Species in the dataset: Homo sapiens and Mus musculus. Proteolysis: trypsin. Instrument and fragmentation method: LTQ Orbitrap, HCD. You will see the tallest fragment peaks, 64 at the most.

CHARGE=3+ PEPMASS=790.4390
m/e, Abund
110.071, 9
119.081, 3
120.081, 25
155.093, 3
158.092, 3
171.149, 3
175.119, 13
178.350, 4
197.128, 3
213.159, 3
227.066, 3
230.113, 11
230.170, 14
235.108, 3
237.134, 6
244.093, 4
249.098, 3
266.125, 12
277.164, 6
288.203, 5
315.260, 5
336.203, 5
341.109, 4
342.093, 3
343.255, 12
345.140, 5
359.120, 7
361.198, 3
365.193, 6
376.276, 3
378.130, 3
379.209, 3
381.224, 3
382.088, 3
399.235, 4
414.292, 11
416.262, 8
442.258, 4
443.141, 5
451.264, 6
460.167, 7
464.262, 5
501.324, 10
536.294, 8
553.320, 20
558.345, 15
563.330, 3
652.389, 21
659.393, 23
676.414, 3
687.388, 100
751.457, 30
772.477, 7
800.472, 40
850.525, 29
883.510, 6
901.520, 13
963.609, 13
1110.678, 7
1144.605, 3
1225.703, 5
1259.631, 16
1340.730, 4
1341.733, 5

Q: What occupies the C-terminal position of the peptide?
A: Arginine, R.

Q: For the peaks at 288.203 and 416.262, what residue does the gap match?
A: The spacing comes out at 128.059. That corresponds to glutamine (Q), residue mass 128.059.

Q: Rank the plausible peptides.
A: [+229.1629]-LASGEITQDDFLVVVHQIR, almost certain, 99%

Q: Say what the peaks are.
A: 110.071 = immonium H; 120.081 = immonium F; 158.092 = y1-NH3+; 175.119 = y1+; 213.159 = int(LV); 230.113 = int(TQ); 230.170 = intact tag; 237.134 = int(VH); 244.093 = int(QD); 266.125 = int(HQ); 277.164 = y4++; 288.203 = y2+; 315.260 = a1+; 336.203 = int(VVH); 343.255 = b1+; 345.140 = int(TQD); 359.120 = int(QDD); 365.193 = int(VHQ); 378.130 = int(DDF); 379.209 = int(HQI); 399.235 = y3-NH3+; 414.292 = b2+; 416.262 = y3+; 460.167 = int(TQDD); 464.262 = int(VVHQ); 501.324 = b3+; 536.294 = y4-NH3+; 553.320 = y4+; 558.345 = b4+; 652.389 = y5+; 659.393 = a5+; 687.388 = b5+; 751.457 = y6+; 772.477 = a6+; 800.472 = b6+; 850.525 = y7+; 883.510 = b7-H2O+; 901.520 = b7+; 963.609 = y8+; 1110.678 = y9+; 1144.605 = b9+; 1225.703 = y10+; 1259.631 = b10+; 1340.730 = y11+; 1341.733 = y11+ M+1